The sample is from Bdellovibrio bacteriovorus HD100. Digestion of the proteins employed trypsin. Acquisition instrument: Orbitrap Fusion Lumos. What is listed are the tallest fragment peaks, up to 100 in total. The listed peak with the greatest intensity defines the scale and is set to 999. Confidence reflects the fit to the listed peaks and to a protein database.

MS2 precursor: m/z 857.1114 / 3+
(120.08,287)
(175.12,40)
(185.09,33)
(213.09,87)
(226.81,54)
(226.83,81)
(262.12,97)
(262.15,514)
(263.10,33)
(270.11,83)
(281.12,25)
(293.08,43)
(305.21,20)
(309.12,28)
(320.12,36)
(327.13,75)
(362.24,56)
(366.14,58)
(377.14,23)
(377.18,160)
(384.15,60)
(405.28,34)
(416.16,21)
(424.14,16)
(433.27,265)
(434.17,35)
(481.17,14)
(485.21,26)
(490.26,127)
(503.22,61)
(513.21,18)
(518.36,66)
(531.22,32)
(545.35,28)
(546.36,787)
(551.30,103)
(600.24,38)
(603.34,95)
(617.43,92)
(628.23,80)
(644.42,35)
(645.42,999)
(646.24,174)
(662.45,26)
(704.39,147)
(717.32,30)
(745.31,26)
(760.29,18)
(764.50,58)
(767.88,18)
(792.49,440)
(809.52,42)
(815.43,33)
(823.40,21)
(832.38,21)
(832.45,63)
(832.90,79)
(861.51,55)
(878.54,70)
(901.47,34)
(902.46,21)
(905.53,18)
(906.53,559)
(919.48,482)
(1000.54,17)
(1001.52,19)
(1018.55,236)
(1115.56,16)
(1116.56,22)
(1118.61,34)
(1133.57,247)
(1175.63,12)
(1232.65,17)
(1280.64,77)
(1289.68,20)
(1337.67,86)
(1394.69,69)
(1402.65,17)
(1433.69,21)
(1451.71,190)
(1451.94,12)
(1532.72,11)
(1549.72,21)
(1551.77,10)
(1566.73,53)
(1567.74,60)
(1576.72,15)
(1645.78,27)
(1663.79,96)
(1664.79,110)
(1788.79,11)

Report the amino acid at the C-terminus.
Arginine, R.

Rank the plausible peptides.
[TMTpro]-GALVFNPDGGGFDVSQTLLDSR [0.99]

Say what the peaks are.
175.12 y1
262.15 y2
377.18 y3
490.26 y4
603.34 y5
704.39 y6
832.45 y7
919.48 y8
1018.55 y9
1133.57 y10
1280.64 y11
1337.67 y12
1394.69 y13
1451.71 y14
1566.73 y15
1663.79 y16
362.24 b1
433.27 b2
546.36 b3
645.42 b4
792.49 b5
906.53 b6
1118.61 b8
1175.63 b9
1232.65 b10
1289.68 b11
1551.77 b13
815.43 y7-NH3
901.47 y8-H2O
1000.54 y9-H2O
1001.52 y9-NH3
1115.56 y10-H2O
1116.56 y10-NH3
1433.69 y14-H2O
1645.78 y16-H2O
823.40 y16-H2O 2+
405.28 a2
518.36 a3
617.43 a4
764.50 a5
878.54 a6
185.09 internal PD-CO
213.09 internal PD
262.12 internal FN
263.10 internal FD
270.11 internal PDG
320.12 internal GFD
327.13 internal NPD
377.14 internal GGFD
384.15 internal NPDG
531.22 internal PDGGGF
120.08 imm F
305.21 whole tag
1567.74 y15 M+1
1664.79 y16 M+1